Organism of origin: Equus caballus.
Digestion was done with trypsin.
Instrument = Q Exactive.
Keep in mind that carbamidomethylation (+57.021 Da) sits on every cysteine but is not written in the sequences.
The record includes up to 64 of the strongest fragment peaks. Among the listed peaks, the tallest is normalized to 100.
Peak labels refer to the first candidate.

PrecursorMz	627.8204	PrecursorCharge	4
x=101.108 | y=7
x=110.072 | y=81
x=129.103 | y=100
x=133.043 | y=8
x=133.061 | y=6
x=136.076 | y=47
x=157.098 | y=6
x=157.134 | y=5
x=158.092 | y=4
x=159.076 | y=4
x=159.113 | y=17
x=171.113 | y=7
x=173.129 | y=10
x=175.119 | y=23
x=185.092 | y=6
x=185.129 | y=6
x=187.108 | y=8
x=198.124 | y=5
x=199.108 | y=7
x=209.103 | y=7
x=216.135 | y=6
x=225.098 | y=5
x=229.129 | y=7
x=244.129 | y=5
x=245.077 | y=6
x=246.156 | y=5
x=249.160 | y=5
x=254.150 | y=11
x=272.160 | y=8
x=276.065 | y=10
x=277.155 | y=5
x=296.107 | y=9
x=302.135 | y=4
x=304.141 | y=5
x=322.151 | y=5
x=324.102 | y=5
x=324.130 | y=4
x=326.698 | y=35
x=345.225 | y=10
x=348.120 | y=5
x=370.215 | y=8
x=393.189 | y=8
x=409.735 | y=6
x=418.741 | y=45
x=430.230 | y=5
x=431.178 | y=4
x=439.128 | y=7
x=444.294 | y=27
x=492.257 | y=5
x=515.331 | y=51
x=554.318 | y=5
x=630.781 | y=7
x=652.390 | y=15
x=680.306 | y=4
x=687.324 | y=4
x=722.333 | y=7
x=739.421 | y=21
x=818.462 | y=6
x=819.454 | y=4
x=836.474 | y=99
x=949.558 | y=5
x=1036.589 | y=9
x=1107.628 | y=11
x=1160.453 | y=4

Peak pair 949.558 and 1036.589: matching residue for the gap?
The interval measures 87.031 and matches serine (S), residue mass 87.032.

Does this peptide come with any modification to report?
None to report.

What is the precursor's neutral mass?
The neutral mass is 2507.252 Da, from (m/z − 1.00728) × 4.

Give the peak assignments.
- 836.474: y8
- 110.072: immonium H
- 515.331: y5
- 136.076: immonium Y
- 418.741: y8²⁺
- 326.698: y6²⁺
- 444.294: y4
- 175.119: y1
- 739.421: y7
- 159.113: internal SV-CO
- 652.390: y6
- 1107.628: y11
- 254.150: internal LAS-H2O
- 345.225: y3
- 276.065: internal DC
- 1036.589: y10
- 296.107: internal CY-CO
- 187.108: internal SV
- 272.160: internal LAS
- 133.043: immonium C(cam)
- 393.189: internal PSHA
- 370.215: y7²⁺
- 101.108: a1
- 171.113: internal AV
- 229.129: y2-NH3
- 722.333: b6
- 209.103: internal HA
- 199.108: b2-NH3
- 439.128: internal DCY
- 245.077: internal DE
- 409.735: y8-H2O²⁺
- 185.092: internal PS
- 818.462: y8-H2O
- 216.135: b2
- 185.129: internal LA
- 157.098: internal PS-CO
- 244.129: internal KD
- 225.098: internal SH
- 277.155: internal YL
- 246.156: y2
- 492.257: internal PSHAV
- 198.124: b2-H2O
- 324.102: internal CY
- 554.318: y11²⁺
- 304.141: internal PSH-H2O
- 249.160: internal YL-CO
- 430.230: b4
- 157.134: internal LA-CO
- 949.558: y9
- 322.151: internal PSH
- 431.178: internal SVDE
- 819.454: y8-NH3
- 158.092: y1-NH3
- 159.076: internal AS
- 302.135: internal SVD

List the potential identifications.
KSVDEYKDCYLASIPSHAVVAR
Match probability: 0.99

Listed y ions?
y1, y2, y3, y4, y5, y6, y7, y8, y9, y10 and y11.

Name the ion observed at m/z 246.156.
The identity of the m/z 246.156 peak is y2: the last 2 residues (AR), charge 1+.